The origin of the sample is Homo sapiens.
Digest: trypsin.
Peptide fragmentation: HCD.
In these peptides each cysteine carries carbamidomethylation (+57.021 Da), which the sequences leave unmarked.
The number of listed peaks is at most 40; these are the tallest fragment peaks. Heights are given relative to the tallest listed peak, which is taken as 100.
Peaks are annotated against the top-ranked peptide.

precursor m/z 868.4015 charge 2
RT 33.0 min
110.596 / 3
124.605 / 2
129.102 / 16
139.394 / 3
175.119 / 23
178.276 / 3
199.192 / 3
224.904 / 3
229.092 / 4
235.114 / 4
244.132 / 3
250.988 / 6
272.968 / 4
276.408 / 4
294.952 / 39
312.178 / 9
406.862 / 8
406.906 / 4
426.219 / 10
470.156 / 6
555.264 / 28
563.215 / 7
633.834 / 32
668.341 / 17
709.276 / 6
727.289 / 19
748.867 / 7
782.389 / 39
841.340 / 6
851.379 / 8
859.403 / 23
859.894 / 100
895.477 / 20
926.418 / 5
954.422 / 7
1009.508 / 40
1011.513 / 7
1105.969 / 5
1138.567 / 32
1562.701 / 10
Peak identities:
y1 +R 175.119
y2 +H 312.178
y3 +N 426.219
y4 +E 555.264
y5 +L 668.341
y6 +N 782.389
y7 +L 895.477
y8 +N 1009.508
y9 +E 1138.567
y10(2+) +K 633.834
b4 470.156
b6 +KE 727.289
b7 +N 841.340
b8 +L 954.422
b6-H2O 709.276
a8 926.418
parent-H2O(2+) 859.403
parent-NH3(2+) 859.894
int DK 244.132
Candidate sequences:
1. (pyro)-QENDKENLNLENHR (confident, 99%)
Mods: cyclisation to pyroglutamate on the N-terminus
Formula: C70H110N24O28
Monoisotopic mass: 1734.7921 Da
Precursor mass error: -2.1 ppm
Share of listed intensity explained: 74%
Measured neutral mass: 1734.788 Da